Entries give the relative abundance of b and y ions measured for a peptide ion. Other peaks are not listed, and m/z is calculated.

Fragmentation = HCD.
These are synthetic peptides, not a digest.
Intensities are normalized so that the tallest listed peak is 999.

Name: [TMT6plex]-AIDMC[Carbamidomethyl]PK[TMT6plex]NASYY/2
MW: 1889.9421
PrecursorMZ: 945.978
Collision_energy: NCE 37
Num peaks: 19
182.081 20 y1
301.207 509 b1
345.145 20 y2
414.291 190 b2
529.318 999 b3
637.854 110 b7²⁺
660.359 230 b4
694.875 310 b8²⁺
730.394 150 b9²⁺
773.910 150 b10²⁺
820.389 390 b5
855.441 60 b11²⁺
917.442 40 b6
974.514 70 y6
1071.567 360 y7
1231.598 120 y8
1362.638 120 y9
1477.665 70 y10
1590.749 40 y11

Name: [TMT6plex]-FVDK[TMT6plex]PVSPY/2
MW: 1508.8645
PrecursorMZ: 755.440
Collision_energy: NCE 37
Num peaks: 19
182.081 30 y1
279.134 490 y2
366.166 160 y3
377.239 430 b1
474.800 559 b4²⁺
476.307 210 b2
523.326 220 b5²⁺
562.287 60 y5
572.860 569 b6²⁺
591.334 999 b3
616.376 539 b7²⁺
664.903 20 b8²⁺
919.545 190 y6
948.592 80 b4
1034.572 40 y7
1045.645 40 b5
1133.640 60 y8
1144.713 40 b6
1231.745 30 b7

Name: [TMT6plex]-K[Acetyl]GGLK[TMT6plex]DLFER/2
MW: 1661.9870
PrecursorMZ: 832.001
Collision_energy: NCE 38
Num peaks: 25
175.119 599 y1
304.162 60 y2
400.276 380 b1
451.230 60 y3
457.297 90 b2
492.834 40 b5²⁺
514.319 70 b3
550.347 340 b6²⁺
564.314 999 y4
603.856 30 y8²⁺
606.889 100 b7²⁺
627.403 70 b4
632.367 70 y9²⁺
679.341 80 y5
680.424 80 b8²⁺
744.945 150 b9²⁺
984.661 40 b5
1036.599 30 y6
1099.688 340 b6
1149.683 10 y7
1206.704 30 y8
1212.772 30 b7
1263.726 180 y9
1359.840 40 b8
1488.883 180 b9

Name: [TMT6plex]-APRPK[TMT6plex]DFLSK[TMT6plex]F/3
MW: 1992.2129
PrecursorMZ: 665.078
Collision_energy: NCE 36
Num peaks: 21
166.086 50 y1
277.684 50 b3²⁺
301.207 270 b1
504.840 40 b5²⁺
523.344 50 y2
554.361 120 b3
562.353 999 b6²⁺
610.376 270 y3
635.887 50 b7²⁺
651.414 170 b4
671.910 10 y7²⁺
692.429 40 b8²⁺
720.437 130 y8²⁺
723.460 70 y4
735.945 30 b9²⁺
847.014 140 y10²⁺
870.529 290 y5
985.556 30 y6
1123.699 40 b6
1383.851 10 b8
1439.866 10 y8

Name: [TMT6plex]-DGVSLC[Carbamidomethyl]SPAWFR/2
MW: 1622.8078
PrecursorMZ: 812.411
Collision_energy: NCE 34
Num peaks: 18
175.119 689 y1
322.187 180 y2
345.197 999 b1
402.219 450 b2
501.287 789 b3
508.267 180 y3
588.319 420 b4
676.357 330 y5
701.403 400 b5
763.389 300 y6
861.434 440 b6
923.419 300 y7
948.466 559 b7
1036.503 130 y8
1116.556 589 b9
1123.535 559 y9
1279.625 579 y11
1449.703 100 b11